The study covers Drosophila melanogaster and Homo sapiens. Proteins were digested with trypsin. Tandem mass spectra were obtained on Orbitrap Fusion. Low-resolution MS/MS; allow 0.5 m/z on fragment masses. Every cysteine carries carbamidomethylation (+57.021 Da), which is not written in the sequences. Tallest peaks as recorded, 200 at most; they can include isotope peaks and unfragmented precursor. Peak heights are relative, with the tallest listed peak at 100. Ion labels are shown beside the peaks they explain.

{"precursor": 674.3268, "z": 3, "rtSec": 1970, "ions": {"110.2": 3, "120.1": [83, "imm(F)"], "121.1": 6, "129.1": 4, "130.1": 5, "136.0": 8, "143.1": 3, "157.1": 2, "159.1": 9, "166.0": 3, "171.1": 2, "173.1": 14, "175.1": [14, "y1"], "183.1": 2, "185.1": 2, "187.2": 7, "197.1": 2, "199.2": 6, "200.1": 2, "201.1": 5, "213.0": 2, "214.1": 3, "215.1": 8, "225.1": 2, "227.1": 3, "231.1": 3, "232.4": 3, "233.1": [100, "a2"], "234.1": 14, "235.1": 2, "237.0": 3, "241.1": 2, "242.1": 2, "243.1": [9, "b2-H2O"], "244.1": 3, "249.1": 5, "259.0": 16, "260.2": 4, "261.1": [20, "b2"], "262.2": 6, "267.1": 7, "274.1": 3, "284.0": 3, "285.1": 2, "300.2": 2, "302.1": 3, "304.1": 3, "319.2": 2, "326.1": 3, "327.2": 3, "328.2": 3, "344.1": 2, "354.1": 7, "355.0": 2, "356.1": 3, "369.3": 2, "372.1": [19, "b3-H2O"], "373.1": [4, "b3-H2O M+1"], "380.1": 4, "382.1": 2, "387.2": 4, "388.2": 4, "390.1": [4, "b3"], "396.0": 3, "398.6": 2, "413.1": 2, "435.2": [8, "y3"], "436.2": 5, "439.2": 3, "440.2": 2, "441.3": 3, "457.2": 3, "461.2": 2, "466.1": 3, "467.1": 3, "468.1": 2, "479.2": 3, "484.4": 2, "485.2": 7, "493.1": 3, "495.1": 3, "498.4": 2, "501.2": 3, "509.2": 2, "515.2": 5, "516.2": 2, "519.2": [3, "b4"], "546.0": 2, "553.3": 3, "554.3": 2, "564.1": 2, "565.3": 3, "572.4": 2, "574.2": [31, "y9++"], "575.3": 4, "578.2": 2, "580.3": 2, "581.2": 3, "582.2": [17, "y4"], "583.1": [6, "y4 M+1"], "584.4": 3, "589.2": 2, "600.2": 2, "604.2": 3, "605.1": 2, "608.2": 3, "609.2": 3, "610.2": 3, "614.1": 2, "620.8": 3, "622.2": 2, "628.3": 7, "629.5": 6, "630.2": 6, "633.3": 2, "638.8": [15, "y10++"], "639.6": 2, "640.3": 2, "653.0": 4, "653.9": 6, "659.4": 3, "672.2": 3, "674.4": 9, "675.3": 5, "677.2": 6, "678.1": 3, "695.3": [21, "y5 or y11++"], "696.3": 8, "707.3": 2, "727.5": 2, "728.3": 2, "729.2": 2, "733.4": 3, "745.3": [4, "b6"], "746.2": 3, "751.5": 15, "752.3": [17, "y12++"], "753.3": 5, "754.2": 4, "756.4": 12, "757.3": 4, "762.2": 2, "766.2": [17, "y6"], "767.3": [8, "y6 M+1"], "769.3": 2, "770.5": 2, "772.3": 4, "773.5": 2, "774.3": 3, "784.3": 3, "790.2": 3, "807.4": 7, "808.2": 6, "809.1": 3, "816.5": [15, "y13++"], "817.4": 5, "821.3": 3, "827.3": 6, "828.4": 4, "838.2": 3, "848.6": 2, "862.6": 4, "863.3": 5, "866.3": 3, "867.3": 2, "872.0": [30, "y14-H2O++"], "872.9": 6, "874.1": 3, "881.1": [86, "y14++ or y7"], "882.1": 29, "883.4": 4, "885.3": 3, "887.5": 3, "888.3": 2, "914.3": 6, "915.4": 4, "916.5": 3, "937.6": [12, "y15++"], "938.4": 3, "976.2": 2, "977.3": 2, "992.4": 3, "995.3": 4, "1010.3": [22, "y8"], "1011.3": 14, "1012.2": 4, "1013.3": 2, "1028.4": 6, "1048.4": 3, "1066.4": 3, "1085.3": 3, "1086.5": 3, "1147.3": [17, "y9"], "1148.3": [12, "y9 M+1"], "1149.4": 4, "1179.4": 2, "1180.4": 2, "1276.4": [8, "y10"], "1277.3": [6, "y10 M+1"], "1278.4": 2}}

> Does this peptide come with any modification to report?
None.

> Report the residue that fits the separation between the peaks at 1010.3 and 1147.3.
The gap is 137.0, which matches histidine (H), residue mass 137.1.

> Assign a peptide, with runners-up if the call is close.
FIEELIEHEDALFMER
Conf.: almost certain, 99%

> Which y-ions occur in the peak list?
y1, y3, y4, y6, y8, y9, y10, y12, y13 and y15.

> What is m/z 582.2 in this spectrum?
The signal at m/z 582.2 is annotated y4: the last 4 residues (FMER), charge 1+.

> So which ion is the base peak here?
Peak at m/z 233.1, assigned a2: the first 2 residues (FI), charge 1+, minus CO.